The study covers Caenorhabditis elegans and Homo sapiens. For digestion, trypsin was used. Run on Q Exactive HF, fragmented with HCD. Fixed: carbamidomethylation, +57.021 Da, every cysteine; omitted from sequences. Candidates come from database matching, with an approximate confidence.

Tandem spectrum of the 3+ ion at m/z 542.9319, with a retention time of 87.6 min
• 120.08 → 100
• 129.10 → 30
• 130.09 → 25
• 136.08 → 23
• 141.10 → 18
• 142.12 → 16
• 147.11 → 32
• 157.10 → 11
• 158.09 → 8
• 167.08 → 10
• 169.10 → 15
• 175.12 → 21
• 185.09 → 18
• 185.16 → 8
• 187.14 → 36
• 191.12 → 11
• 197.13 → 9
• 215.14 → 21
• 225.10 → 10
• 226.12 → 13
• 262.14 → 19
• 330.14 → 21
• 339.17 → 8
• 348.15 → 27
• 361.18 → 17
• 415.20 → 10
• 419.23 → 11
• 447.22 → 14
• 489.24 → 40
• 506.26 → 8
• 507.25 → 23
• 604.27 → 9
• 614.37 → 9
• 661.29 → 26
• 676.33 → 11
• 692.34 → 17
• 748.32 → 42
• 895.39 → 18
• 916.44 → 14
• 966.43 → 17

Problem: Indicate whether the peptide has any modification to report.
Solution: Modifications to report: none.

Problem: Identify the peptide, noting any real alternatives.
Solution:
* ITPSYVAFSGDQGER (prob. 0.99)

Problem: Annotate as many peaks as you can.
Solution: 175.12 -> y1, 361.18 -> y3, 489.24 -> y4, 604.27 -> y5, 661.29 -> y6, 748.32 -> y7, 895.39 -> y8, 966.43 -> y9, 215.14 -> b2, 158.09 -> y1-17, 197.13 -> b2-18, 187.14 -> a2, 157.10 -> internal-PS-28, 167.08 -> internal-PS-18, 185.09 -> internal-PS, 330.14 -> internal-PSY-18, 348.15 -> internal-PSY, 447.22 -> internal-PSYV, 120.08 -> imm. F, 136.08 -> imm. Y